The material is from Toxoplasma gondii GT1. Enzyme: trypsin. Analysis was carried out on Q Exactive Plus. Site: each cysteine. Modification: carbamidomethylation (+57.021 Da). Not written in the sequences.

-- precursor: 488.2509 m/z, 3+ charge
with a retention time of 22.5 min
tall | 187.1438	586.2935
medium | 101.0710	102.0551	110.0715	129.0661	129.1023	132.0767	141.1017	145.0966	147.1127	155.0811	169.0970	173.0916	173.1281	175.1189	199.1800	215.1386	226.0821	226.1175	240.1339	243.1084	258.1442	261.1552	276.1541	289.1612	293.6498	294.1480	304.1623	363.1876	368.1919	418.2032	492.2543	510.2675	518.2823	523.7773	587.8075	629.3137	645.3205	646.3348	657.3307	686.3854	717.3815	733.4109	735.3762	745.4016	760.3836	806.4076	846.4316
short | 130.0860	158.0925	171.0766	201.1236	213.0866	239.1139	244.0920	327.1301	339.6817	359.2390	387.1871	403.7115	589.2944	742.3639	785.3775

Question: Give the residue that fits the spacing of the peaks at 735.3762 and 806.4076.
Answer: The step is 71.0314; alanine (A) has residue mass 71.0371 and matches it.

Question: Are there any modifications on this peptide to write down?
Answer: Negative.

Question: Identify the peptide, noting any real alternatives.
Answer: HTLSAPAGAAPAEGGR (confident)

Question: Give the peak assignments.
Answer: [(102.0551, "imm. E"), (110.0715, "imm. H"), (158.0925, "y(1)-NH3"), (175.1189, "y(1)"), (226.0821, "int EGG-H2O"), (226.1175, "int PAG"), (239.1139, "b(2)"), (240.1339, "int APA"), (244.0920, "int EGG"), (289.1612, "y(3)"), (293.6498, "y(6)++"), (304.1623, "b(6)++"), (339.6817, "b(7)++"), (368.1919, "b(8)++"), (403.7115, "b(9)++"), (418.2032, "y(4)"), (492.2543, "b(5)-H2O"), (510.2675, "b(5)"), (586.2935, "y(6)"), (657.3307, "y(7)"), (735.3762, "b(8)"), (806.4076, "b(9)")]

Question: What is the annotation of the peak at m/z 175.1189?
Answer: m/z 175.1189 = y(1); the last residue (R), charge 1+.

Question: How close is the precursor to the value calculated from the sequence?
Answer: m/z (calc) = 488.2514; error = -1.1 ppm.